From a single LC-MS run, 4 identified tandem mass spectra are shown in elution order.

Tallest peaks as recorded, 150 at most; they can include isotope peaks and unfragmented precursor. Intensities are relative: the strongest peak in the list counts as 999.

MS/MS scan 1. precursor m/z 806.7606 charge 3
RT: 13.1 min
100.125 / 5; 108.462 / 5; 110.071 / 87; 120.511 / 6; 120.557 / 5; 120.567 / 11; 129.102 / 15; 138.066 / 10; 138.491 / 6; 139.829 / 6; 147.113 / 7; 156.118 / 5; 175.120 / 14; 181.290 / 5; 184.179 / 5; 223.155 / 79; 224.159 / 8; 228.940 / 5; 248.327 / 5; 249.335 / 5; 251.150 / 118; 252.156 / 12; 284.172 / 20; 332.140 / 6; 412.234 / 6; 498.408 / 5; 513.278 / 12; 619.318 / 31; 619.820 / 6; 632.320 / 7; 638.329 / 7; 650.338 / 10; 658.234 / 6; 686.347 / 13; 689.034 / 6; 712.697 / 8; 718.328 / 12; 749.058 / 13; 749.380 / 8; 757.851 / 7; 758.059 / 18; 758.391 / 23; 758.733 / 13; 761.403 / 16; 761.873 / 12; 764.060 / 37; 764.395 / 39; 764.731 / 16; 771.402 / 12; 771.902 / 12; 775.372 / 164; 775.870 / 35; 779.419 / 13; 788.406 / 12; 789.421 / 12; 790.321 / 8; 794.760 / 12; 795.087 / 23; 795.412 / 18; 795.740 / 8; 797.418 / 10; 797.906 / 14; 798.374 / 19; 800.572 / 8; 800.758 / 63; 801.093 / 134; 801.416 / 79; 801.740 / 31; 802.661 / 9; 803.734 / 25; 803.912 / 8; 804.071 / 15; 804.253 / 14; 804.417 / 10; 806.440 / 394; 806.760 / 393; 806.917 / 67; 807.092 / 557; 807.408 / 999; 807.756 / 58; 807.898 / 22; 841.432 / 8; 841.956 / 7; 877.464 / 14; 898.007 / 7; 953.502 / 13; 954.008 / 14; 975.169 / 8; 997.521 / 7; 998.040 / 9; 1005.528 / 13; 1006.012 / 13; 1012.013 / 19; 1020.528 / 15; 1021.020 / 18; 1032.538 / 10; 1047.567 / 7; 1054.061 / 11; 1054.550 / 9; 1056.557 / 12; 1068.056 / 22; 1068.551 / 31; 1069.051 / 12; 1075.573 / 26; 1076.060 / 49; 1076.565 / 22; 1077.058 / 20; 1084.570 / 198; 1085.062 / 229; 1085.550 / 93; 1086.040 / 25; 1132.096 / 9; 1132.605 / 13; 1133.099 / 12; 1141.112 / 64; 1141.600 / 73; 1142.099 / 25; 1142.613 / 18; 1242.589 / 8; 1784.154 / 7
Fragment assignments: {"110.071": "imm(H)", "129.102": "y1-H2O", "147.113": "y1", "223.155": "a2", "224.159": "a2 isotope", "251.150": "b2", "252.156": "b2 isotope", "284.172": "y2", "412.234": "y4", "513.278": "y5", "632.320": "y6-H2O", "650.338": "y6", "771.402": "b13 2+", "771.902": "b13 2+ isotope", "800.758": "prec-H2O 3+", "801.093": "prec-NH3 3+", "806.760": "prec 3+", "807.092": "prec 3+ isotope", "877.464": "y8", "953.502": "b16 2+", "954.008": "b16 2+ isotope", "1005.528": "y17 2+", "1032.538": "b18 2+", "1068.056": "b19 2+", "1068.551": "b19 2+ isotope", "1069.051": "b19 2+ 2nd isotope", "1075.573": "y19-H2O 2+", "1076.060": "y19-NH3 2+", "1076.565": "y19-NH3 2+ isotope", "1077.058": "y19-NH3 2+ 2nd isotope", "1084.570": "y19 2+", "1132.096": "y20-H2O 2+", "1132.605": "y20-H2O 2+ isotope", "1133.099": "y20-H2O 2+ 2nd isotope", "1141.112": "y20 2+"}
Peptide: HLGTSQIYLKREDLNHTGAHK
Conf.: 99%
Next best: none
Error: +1.5 ppm; Intensity explained: 40%; Backbone bonds with an ion: 10 of 20; Protein's organism: Akkermansia muciniphila

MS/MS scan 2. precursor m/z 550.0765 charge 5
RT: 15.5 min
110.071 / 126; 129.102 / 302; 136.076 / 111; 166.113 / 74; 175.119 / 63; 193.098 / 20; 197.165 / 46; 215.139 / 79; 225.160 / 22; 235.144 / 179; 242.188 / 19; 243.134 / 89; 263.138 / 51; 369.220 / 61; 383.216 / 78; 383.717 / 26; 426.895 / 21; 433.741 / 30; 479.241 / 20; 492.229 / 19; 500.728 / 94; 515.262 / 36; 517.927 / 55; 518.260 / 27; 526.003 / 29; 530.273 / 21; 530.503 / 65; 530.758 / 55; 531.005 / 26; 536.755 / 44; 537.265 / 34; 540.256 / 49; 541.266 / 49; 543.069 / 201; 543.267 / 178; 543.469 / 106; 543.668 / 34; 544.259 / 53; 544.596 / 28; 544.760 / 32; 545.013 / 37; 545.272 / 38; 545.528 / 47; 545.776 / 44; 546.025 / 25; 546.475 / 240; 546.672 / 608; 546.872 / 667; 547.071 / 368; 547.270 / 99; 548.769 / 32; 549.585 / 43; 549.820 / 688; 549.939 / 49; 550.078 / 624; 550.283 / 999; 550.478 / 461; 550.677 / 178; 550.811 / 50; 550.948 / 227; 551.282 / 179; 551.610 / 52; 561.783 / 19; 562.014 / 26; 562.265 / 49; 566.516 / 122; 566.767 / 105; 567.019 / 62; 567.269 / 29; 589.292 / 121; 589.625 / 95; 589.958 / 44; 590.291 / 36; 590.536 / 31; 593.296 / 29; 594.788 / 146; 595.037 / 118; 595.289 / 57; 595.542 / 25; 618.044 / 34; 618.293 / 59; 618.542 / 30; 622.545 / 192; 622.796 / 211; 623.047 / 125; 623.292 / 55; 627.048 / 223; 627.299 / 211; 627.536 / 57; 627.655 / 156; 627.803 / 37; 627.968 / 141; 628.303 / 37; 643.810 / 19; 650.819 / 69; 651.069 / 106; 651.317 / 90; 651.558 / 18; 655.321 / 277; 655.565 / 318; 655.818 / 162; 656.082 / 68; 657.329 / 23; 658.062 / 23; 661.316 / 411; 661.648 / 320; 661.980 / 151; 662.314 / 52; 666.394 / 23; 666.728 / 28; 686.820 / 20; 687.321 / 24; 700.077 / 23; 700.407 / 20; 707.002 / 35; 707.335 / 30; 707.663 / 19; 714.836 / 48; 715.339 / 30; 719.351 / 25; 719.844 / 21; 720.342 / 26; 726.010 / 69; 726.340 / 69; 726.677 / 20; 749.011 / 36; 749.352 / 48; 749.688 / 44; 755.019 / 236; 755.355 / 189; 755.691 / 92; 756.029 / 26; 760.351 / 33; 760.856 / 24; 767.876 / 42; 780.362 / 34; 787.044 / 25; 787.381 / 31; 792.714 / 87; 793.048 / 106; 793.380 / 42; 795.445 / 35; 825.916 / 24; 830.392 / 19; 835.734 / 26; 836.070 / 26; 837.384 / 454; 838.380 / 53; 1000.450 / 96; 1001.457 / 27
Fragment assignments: {"110.071": "imm(H)", "136.076": "imm(Y)", "166.113": "y2 2+", "175.119": "y1", "225.160": "b2-NH3", "242.188": "b2", "383.216": "b7 2+", "383.717": "b7 2+ isotope", "426.895": "y10 3+", "433.741": "b8 2+", "517.927": "y13 3+", "518.260": "y13 3+ isotope", "530.273": "y4-NH3", "540.256": "b10-NH3 2+", "546.475": "prec-H2O 5+", "546.672": "prec-NH3 5+", "546.872": "prec-NH3 5+ isotope", "547.071": "prec-NH3 5+ 2nd isotope", "547.270": "prec-NH3 5+ 3rd isotope", "550.078": "prec 5+", "550.283": "prec 5+ isotope", "561.783": "y9 2+", "589.292": "y15 3+", "589.625": "y15 3+ isotope", "589.958": "y15 3+ 2nd isotope", "590.291": "y15 3+ 3rd isotope", "618.293": "b12-NH3 2+", "661.316": "y17 3+", "661.648": "y17 3+ isotope", "661.980": "y17 3+ 2nd isotope", "662.314": "y17 3+ 3rd isotope", "707.002": "y18 3+", "707.335": "y18 3+ isotope", "707.663": "y18 3+ 2nd isotope", "726.010": "y19 3+", "726.340": "y19 3+ isotope", "726.677": "y19 3+ 2nd isotope", "755.019": "y20 3+", "755.355": "y20 3+ isotope", "755.691": "y20 3+ 2nd isotope", "756.029": "y20 3+ 3rd isotope", "767.876": "y13-NH3 2+", "792.714": "y21 3+", "793.048": "y21 3+ isotope", "793.380": "y21 3+ 2nd isotope", "825.916": "y14 2+", "835.734": "y22 3+", "836.070": "y22 3+ isotope"}
Peptide: KLEISGHTDDVGSERYNQGLSERR
Conf.: 99%
Next best: none
Error: +1.1 ppm; Intensity explained: 43%; Backbone bonds with an ion: 14 of 23; Protein's organism: Akkermansia muciniphila

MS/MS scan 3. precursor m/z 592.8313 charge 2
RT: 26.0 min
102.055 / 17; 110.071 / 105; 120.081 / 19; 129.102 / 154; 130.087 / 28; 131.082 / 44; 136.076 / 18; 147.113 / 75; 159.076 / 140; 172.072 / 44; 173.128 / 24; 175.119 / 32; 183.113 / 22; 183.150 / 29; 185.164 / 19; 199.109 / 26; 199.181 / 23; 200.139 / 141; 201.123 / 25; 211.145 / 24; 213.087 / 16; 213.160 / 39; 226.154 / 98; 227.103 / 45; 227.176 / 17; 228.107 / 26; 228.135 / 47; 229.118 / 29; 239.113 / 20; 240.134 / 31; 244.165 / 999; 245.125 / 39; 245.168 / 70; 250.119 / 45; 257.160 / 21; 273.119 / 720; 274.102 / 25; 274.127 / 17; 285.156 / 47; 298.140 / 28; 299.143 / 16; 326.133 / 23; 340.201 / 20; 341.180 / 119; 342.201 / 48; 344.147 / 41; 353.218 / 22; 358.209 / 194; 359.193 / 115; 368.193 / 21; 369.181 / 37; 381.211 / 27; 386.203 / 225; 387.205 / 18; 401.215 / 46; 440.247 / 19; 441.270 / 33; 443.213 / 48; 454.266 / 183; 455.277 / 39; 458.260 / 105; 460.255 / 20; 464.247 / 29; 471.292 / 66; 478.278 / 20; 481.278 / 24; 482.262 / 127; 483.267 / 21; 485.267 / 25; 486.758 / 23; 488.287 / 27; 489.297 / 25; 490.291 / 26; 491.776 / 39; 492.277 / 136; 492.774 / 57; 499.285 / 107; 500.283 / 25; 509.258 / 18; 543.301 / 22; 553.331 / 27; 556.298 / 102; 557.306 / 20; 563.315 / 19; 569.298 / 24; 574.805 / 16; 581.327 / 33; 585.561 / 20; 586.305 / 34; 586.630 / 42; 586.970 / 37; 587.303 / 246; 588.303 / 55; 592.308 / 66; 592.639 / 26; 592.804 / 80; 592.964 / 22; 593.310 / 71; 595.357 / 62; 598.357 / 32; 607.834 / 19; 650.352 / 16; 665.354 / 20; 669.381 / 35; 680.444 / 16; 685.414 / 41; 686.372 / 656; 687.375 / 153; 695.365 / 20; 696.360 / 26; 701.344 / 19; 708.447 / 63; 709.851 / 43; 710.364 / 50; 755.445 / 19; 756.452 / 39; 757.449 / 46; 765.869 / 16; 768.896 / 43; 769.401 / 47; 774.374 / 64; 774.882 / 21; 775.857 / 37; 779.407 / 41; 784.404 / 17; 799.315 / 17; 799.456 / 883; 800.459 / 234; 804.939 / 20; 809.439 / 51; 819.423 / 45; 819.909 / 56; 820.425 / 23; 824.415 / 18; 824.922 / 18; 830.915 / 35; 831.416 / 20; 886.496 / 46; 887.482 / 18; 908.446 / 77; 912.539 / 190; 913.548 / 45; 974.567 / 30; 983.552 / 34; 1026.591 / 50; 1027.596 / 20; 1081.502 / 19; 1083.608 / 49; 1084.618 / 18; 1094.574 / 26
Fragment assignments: {"102.055": "imm(E)", "129.102": "y1-H2O", "130.087": "y1-NH3", "131.082": "a2", "147.113": "y1", "159.076": "b2", "172.072": "internal-GN", "185.164": "internal-LV-CO", "199.181": "internal-IL-CO", "200.139": "internal-NI-CO", "201.123": "internal-VE-CO", "213.087": "internal-DP", "213.160": "internal-LV", "226.154": "y2-H2O", "227.176": "internal-IL", "228.135": "internal-NI", "229.118": "internal-VE", "244.165": "y2", "245.125": "a3", "245.168": "y2 isotope", "273.119": "b3", "285.156": "internal-GNI", "326.133": "internal-EVD-H2O", "341.180": "y3-H2O", "342.201": "internal-LVE", "344.147": "internal-EVD", "358.209": "a4", "359.193": "y3", "368.193": "b4-H2O", "369.181": "b4-NH3", "386.203": "b4", "387.205": "b4 isotope", "440.247": "y4-H2O", "441.270": "internal-LVEV", "443.213": "internal-VEVD", "458.260": "y4", "471.292": "a5", "481.278": "b5-H2O", "482.262": "b5-NH3", "483.267": "b5-NH3 isotope", "499.285": "b5", "500.283": "b5 isotope", "569.298": "y5-H2O", "581.327": "b6-NH3", "587.303": "y5", "588.303": "y5 isotope", "598.357": "b6", "686.372": "y6", "687.375": "y6 isotope", "799.456": "y7", "800.459": "y7 isotope", "809.439": "b8-NH3", "912.539": "y8", "913.548": "y8 isotope", "1026.591": "y9", "1027.596": "y9 isotope", "1083.608": "y10", "1084.618": "y10 isotope"}
Peptide: TGNILVEVDPK
Conf.: 99%
Next best: none
Error: +2.7 ppm; Intensity explained: 68%; Backbone bonds with an ion: 10 of 10; Protein's organism: Akkermansia muciniphila

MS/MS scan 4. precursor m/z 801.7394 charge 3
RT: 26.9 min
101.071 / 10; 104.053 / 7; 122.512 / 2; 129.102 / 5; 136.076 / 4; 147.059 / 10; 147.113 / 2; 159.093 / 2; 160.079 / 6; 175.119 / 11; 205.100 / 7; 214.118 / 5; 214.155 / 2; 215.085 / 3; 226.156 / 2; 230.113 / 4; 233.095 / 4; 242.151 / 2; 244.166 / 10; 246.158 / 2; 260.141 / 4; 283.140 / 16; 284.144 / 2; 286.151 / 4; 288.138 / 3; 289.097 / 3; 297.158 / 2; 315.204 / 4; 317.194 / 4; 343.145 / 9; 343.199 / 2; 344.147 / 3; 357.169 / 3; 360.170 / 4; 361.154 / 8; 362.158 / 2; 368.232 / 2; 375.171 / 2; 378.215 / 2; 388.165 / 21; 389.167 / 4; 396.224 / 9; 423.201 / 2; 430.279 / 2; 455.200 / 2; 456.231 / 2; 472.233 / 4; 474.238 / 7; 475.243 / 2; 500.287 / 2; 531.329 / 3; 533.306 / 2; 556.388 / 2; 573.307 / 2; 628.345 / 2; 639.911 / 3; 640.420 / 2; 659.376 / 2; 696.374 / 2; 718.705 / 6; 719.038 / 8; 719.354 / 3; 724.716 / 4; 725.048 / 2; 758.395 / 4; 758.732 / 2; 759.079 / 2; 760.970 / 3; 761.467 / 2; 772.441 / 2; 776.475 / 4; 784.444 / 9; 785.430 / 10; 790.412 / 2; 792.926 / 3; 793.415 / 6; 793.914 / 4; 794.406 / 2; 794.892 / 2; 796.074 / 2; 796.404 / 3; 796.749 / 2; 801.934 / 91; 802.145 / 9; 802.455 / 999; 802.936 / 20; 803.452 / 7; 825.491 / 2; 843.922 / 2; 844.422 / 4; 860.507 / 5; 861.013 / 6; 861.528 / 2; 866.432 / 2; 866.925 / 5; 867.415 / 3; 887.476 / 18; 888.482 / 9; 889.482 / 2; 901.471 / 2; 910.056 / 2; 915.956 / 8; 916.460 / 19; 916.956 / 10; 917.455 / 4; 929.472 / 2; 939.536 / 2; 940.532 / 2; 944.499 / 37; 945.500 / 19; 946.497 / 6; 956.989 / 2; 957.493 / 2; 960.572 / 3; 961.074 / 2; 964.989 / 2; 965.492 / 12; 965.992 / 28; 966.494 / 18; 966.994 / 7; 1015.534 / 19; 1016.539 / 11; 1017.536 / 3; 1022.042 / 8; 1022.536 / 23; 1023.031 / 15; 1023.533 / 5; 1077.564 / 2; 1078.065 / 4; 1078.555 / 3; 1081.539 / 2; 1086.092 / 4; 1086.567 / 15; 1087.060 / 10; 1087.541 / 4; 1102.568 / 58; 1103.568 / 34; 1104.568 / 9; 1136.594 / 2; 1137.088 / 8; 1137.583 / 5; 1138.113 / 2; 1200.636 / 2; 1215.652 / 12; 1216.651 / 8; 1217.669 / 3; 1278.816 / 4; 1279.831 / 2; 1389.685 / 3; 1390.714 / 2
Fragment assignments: {"101.071": "imm(Q)", "104.053": "imm(M)", "129.102": "y1-H2O", "136.076": "imm(Y)", "147.113": "y1", "205.100": "a2", "215.085": "b2-H2O", "226.156": "y2-H2O", "233.095": "b2", "244.166": "y2", "315.204": "y3", "343.145": "b3-H2O", "344.147": "b3-H2O isotope", "361.154": "b3", "362.158": "b3 isotope", "456.231": "b4-H2O", "474.238": "b4", "475.243": "b4 isotope", "556.388": "y5", "573.307": "b5", "776.475": "y7", "796.074": "prec-NH3 3+", "796.404": "prec-NH3 3+ isotope", "866.432": "y15 2+", "915.956": "y16 2+", "939.536": "y8", "940.532": "y8 isotope", "965.492": "y17 2+", "1022.042": "y18 2+", "1077.564": "y19-NH3 2+", "1078.065": "y19-NH3 2+ isotope", "1136.594": "y20 2+", "1200.636": "y11"}
Peptide: MTQLVVERMDSSSYGYKLAPK
Conf.: 99%
Next best: none
Error: -0.4 ppm; Intensity explained: 7%; Backbone bonds with an ion: 13 of 20; Protein's organism: Akkermansia muciniphila

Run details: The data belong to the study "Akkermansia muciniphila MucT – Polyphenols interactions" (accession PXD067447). In terms of species, the sample is from Akkermansia muciniphila ATCC BAA-835. The sample: strain: MucT (ATCC BAA-835); material: cells; medium: basal medium; treatment: vehicle control; time: 12 h. For digestion, trypsin was used. MS instrument: Orbitrap Exploris 480 | fragmentation: HCD.